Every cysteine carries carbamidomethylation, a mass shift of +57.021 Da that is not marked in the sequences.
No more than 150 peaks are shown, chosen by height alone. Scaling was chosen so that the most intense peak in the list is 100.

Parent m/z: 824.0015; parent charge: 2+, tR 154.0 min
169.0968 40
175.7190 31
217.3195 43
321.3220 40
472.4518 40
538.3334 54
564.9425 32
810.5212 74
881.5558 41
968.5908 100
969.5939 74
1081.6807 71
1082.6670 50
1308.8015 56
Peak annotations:
| m/z | ion |
|---|---|
| 810.5212 | y7 |
| 881.5558 | y8 |
| 968.5908 | y9 |
| 1081.6807 | y10 |
| 1308.8015 | y12 |
| 169.0968 | b2 |
| 969.5939 | y9 isotope |
Best match: APVANLLSAPQVLVVR
Confidence: 0.90
PTMs: none | Formula: C75H131N21O20 | Calculated monoisotopic mass: 1645.9879 Da | Precursor error: +0.3 ppm | Explained intensity: 61% | Bonds covered: 6 of 15 | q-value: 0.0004 | Species: Cupriavidus metallidurans | Peptide ends: one end was not made by the enzyme

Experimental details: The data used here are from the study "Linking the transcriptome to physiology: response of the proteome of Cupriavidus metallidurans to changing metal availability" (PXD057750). Organism of origin: Cupriavidus metallidurans CH34. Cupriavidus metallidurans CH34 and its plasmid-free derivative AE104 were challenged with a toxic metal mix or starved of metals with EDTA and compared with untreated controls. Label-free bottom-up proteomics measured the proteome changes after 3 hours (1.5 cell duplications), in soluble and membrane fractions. Enzyme used for proteolysis: trypsin. Setup: Orbitrap Exploris 480, HCD.